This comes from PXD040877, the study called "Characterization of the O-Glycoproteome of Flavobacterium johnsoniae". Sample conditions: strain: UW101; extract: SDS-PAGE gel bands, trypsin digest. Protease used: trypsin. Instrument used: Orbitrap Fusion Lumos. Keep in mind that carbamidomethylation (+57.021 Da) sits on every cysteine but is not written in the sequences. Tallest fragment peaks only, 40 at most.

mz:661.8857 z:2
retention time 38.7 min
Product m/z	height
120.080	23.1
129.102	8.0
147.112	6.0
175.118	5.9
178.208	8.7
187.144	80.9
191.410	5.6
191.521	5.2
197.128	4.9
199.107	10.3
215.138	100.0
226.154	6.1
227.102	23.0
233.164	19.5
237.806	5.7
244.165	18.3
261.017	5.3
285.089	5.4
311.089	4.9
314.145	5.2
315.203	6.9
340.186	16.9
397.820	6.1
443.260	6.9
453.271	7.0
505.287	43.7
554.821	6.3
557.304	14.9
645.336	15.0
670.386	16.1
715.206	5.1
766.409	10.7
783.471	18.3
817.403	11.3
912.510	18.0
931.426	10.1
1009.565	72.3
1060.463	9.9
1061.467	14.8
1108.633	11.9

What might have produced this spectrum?
- TIVPEIINQAPK (secure, 99%)

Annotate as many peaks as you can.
[(129.102, "y1-H2O"), (147.112, "y1"), (187.144, "a2"), (197.128, "b2-H2O"), (199.107, "internal-PE-CO"), (215.138, "b2"), (226.154, "y2-H2O"), (227.102, "internal-PE"), (244.165, "y2"), (314.145, "internal-NQA"), (315.203, "y3"), (340.186, "internal-PEI"), (443.260, "y4"), (453.271, "internal-PEII"), (505.287, "y9^2+"), (554.821, "y10^2+"), (557.304, "y5"), (670.386, "y6"), (783.471, "y7"), (912.510, "y8"), (1009.565, "y9"), (1108.633, "y10")]

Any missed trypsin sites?
None present.